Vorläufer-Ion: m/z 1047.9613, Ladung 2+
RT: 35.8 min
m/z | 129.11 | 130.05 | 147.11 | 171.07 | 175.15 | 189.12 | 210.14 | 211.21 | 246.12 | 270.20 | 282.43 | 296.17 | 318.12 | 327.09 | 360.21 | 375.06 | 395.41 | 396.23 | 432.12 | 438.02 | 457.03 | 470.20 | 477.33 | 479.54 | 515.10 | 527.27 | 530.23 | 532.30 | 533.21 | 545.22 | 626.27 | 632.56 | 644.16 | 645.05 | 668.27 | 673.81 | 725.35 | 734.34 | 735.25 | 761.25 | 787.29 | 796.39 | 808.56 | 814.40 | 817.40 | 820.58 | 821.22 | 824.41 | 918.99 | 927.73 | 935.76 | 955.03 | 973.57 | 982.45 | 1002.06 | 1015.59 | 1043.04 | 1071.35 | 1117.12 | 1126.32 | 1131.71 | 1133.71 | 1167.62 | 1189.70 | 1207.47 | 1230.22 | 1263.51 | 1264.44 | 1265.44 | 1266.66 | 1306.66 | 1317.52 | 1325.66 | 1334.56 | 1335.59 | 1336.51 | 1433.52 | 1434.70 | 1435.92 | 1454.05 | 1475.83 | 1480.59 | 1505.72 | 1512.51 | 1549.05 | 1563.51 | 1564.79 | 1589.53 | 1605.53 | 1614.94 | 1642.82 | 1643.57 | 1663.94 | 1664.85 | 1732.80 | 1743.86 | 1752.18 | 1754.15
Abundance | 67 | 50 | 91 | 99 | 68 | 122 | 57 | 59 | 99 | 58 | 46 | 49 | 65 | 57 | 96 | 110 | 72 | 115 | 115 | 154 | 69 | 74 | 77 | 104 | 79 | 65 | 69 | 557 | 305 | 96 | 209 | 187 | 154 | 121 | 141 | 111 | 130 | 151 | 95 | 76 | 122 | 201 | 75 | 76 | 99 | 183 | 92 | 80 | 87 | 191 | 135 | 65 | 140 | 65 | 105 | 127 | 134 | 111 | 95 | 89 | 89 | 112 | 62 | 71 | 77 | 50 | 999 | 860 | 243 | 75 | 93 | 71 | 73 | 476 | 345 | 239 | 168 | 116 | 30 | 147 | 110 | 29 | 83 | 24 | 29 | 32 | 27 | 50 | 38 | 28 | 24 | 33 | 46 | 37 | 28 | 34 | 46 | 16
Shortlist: {"STVGSTEVAPSTEDSDPMER": 0.99}
Molecular formula: C83H135N23O38S
Monoisotopic mass: 2093.9059 Da
Intensity explained: 42%
Observed mass: 2093.908 Da
Order taken from the database: S1-T2, V3-S5, T6-E7, P10-D14, S15-D16, P17-E19
Fragment matches: y1 = 175.15, y4 = 532.30, y6 = 734.34, y11 = 1263.51, y11²⁺ = 632.56, y12 = 1334.56, y12²⁺ = 668.27, y13 = 1433.52, b2 = 189.12, b5 = 432.12, b8 = 761.25, y12-NH3 = 1317.52, y16-H2O = 1732.80, b2-H2O = 171.07, b3-H2O = 270.20, b4-H2O = 327.09, b7-H2O = 644.16, b9-H2O = 814.40, b17-H2O = 1642.82, y11+i = 1264.44, y12+i = 1335.59, y13+i = 1434.70

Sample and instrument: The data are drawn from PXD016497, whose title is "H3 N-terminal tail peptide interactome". The sample material stems from Xenopus laevis. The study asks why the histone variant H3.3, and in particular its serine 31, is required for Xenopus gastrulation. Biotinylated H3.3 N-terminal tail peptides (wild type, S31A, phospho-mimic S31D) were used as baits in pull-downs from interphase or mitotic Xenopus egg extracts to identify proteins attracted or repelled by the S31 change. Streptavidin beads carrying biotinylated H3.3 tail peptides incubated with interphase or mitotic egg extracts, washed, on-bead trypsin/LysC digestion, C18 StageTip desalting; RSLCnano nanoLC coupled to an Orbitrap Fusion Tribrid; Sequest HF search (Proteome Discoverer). Proteolytic enzyme: trypsin. Fragmented using HCD. Expect fragment mass errors of up to 0.5 m/z.